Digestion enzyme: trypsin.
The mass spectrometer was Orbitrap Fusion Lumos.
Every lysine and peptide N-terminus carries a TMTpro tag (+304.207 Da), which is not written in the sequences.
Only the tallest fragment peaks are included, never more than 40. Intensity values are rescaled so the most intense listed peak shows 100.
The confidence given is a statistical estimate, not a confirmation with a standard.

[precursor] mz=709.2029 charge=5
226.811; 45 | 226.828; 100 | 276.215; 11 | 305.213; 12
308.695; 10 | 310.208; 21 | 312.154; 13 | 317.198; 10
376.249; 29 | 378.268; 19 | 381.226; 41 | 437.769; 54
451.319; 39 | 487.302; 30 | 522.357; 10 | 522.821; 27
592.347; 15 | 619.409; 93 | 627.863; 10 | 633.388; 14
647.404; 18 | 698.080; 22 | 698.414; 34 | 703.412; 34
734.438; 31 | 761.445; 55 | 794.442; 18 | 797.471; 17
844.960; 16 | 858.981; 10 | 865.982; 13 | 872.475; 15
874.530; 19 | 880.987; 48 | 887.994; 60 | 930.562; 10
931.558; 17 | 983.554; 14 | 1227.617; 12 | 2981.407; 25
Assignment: AVSAQLVAAGVPAQTVTSIGMGALNPVDPAK (highly likely)
Formula: C144[13C]14H267N37[15N]4O47S
Matched intensity: 37%
Backbone bonds with an ion: 10 of 30
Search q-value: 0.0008
From protein: Putative outer membrane protein (yiaD, Q6MJK7)
Residues: 159-189
Measured neutral mass: 3540.978 Da
Order not shown by the fragments: V2-A4, V7-V16, T17-N25, P26-V27
Assignments:
y3 619.409
y15^2 887.994
b5 761.445
y1 451.319
y4 734.438
b1 376.249
y3^2 310.208
b6 874.530
b4 633.388
int PVD 312.154
cleaved tag 305.213
y2 522.357
y6 930.562